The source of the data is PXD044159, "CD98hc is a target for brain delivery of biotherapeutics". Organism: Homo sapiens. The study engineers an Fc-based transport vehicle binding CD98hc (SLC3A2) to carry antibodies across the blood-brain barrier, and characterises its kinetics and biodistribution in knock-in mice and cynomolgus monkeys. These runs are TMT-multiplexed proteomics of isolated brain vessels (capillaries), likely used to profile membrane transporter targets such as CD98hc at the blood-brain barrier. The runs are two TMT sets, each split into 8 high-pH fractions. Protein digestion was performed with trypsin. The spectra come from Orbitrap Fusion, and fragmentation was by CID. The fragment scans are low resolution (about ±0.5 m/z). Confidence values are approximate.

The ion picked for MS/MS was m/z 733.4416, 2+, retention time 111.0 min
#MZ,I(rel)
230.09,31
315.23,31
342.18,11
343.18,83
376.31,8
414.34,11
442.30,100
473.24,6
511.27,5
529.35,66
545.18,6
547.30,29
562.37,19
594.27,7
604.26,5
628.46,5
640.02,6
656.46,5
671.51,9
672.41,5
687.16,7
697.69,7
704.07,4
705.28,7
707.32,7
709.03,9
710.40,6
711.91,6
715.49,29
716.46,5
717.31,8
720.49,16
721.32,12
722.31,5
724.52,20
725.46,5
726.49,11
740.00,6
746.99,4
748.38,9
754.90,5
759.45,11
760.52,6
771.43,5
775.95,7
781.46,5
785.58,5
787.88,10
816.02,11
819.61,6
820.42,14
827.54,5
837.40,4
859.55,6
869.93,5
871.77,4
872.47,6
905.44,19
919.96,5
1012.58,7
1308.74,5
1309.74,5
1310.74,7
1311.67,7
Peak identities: 724.52 [p-H2O(2+)], 820.42 [y(5)], 759.45 [b(5)], 414.34 [b(2)-H2O], 376.31 [y(1)], 594.27 [y(3)], 707.32 [y(4)], 872.47 [b(6)], 545.18 [b(3)], 760.52 [b(5) M+1], 628.46 [b(4)-H2O]
Candidate: (tmt)-DSITLISMK(tmt) (prob. 0.75)
Measured neutral mass: 1464.869 Da